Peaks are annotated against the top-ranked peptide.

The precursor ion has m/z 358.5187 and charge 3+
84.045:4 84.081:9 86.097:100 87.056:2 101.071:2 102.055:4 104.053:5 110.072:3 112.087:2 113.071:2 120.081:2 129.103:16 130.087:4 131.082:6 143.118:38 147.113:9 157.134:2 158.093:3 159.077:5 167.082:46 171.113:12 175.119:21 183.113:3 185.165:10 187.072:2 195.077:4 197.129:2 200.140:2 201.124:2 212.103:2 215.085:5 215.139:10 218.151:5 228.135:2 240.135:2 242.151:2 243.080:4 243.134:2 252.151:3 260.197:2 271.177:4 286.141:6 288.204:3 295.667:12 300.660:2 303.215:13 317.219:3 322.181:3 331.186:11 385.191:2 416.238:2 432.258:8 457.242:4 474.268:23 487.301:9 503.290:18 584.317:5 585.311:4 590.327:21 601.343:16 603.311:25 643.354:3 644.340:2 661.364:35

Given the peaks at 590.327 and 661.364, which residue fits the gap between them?
The spacing of 71.037 matches alanine (A), whose residue mass is 71.037.

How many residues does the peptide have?
Length: 10 residues.

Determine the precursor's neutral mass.
Mass (neutral) 1072.534 Da, computed as (m/z − 1.00728) × 3.

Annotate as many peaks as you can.
y1 = 175.12 | y2 = 303.22 | y3 = 432.26 | y4 = 503.29 | y4++ = 252.15 | y5 = 590.33 | y5++ = 295.67 | y6 = 661.36 | y6++ = 331.19 | y8++ = 416.24 | b2 = 243.08 | y1-NH3 = 158.09 | y6-H2O = 643.35 | y6-NH3 = 644.34 | y6-H2O++ = 322.18 | a1 = 84.05 | a2 = 215.09 | int. AS-CO = 131.08 | int. GI-CO = 143.12 | int. AS = 159.08 | int. GI = 171.11 | int. GIA = 242.15 | K-NH3 immonium = 84.08 | L/I immonium = 86.10 | E immonium = 102.06 | M immonium = 104.05 | R-NH3 immonium = 112.09

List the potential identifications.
{"[Glu->pyro-Glu]-EMGIASAEKR": "99%"}

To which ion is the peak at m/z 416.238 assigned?
Peak at m/z 416.238, assigned y8++: the last 8 residues (GIASAEKR), charge 2+.